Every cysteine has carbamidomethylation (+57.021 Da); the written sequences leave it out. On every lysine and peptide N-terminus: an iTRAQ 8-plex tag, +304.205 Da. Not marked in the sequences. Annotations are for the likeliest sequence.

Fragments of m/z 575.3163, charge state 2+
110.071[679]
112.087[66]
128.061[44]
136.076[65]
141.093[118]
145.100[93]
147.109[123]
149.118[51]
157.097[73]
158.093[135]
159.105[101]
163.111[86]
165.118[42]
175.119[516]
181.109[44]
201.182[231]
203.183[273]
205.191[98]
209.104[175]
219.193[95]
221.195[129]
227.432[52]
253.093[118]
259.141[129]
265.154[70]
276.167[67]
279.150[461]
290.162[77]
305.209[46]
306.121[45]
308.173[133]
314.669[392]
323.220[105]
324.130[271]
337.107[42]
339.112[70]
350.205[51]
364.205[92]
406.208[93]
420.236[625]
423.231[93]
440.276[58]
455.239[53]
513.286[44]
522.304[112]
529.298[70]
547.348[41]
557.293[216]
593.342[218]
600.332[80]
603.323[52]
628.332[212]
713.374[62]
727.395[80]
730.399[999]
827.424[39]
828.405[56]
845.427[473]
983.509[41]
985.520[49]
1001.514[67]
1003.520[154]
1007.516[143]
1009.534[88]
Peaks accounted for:
* 175.119 = y1
* 276.167 = y2
* 423.231 = y3
* 522.304 = y4
* 593.342 = y5
* 730.399 = y6
* 420.236 = b1
* 557.293 = b2
* 628.332 = b3
* 727.395 = b4
* 364.205 = b4(2+)
* 158.093 = y1-17
* 259.141 = y2-17
* 406.208 = y3-17
* 713.374 = y6-17
* 529.298 = a2
* 600.332 = a3
* 181.109 = internal HA-28
* 209.104 = internal HA
* 308.173 = internal HAV
* 455.239 = internal HAVF
* 110.071 = imm H
* 112.087 = imm R-17
Leading candidate: DHAVFTR
Conf.: 99%
Theoretical neutral mass: 1148.6245 Da
Precursor error: -5.6 ppm
Share of listed intensity explained: 51%
Bonds covered: 6 of 6
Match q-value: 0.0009
Measured neutral mass: 1148.618 Da
Stretches of unproven order: none

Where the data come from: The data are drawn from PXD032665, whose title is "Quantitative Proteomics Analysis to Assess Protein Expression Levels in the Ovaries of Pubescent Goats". The sample originates from Capra hircus. Sample details: strain: Anhui white goat; material: ovary; itraq mix: prepubertal and pubertal ovaries. Protein digestion was performed with trypsin. The experiment used Q Exactive HF as its mass spectrometer.